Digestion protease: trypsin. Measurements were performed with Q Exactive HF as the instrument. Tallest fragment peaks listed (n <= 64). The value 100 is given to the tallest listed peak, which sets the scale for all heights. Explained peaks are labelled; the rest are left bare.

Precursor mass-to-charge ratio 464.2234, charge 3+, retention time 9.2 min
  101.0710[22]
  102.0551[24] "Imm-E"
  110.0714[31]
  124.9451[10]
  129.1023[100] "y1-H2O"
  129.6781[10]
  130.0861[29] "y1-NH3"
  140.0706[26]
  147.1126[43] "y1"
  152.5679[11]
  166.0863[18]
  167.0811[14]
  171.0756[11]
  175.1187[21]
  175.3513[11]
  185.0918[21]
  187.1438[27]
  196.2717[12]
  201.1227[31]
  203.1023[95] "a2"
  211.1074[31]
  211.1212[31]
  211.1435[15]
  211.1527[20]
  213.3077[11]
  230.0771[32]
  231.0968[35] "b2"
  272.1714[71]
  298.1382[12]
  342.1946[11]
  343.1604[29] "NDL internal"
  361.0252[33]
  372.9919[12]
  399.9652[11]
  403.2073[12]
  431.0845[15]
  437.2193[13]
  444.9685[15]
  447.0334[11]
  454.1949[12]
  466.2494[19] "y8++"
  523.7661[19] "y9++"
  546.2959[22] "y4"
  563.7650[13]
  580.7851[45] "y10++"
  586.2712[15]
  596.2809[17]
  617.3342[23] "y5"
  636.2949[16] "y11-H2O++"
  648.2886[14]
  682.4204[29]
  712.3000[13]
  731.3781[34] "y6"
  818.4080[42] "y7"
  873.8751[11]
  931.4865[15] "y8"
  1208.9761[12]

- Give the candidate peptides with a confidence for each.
  TENDLSNANREK
Estimated probability: 0.99
Other candidates: none

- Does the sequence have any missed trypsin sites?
  1 missed, following R10.